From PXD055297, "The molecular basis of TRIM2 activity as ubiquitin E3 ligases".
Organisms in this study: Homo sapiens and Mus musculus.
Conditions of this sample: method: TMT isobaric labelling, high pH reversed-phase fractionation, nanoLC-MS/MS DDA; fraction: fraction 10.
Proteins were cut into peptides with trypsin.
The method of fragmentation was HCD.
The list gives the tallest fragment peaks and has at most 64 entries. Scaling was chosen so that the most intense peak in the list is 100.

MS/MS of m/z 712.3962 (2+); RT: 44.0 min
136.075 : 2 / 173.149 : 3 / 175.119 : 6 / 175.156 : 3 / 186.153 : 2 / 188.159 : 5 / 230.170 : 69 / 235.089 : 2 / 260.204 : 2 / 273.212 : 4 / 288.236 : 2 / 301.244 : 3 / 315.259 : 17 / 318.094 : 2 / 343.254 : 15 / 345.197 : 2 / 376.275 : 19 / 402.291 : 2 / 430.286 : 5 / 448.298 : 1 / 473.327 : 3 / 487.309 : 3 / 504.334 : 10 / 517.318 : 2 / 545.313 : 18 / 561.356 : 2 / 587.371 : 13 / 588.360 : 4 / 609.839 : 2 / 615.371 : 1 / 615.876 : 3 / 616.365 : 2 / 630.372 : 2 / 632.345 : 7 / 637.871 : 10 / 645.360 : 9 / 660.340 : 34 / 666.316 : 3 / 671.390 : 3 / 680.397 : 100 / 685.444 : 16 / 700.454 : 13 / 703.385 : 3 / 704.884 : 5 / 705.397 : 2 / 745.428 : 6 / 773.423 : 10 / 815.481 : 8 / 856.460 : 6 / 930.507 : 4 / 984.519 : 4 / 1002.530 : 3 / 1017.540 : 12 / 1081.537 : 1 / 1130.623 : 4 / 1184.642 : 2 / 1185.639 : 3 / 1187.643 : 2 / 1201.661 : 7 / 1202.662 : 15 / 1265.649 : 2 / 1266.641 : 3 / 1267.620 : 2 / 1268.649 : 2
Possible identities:
1. (+229.16)-ISDDLM(+15.99)QK(+229.16) | 99%
Elemental formula: C55[13C]8H108N12[15N]2O20S
Monoisotopic mass: 1422.7794 Da
Cleavages seen: 7 of 7
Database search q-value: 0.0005
Precursor neutral mass: 1422.778 Da
Marked peaks:
680.40 → parent-CH4SO 2+
230.17 → cleaved tag
660.34 → b4
376.28 → y1
545.31 → b3
315.26 → a1
343.25 → b1
700.45 → y4-CH4SO
587.37 → y3-CH4SO
1017.54 → y7-CH4SO
504.33 → y2
773.42 → b5
815.48 → y5-CH4SO
632.35 → a4
856.46 → b6-CH4SO
745.43 → a5
430.29 → b2
930.51 → y6-CH4SO
984.52 → b7-CH4SO
487.31 → y2-NH3
703.39 → parent-H2O 2+
517.32 → a3
318.09 → int. SDD
402.29 → a2
1081.54 → y7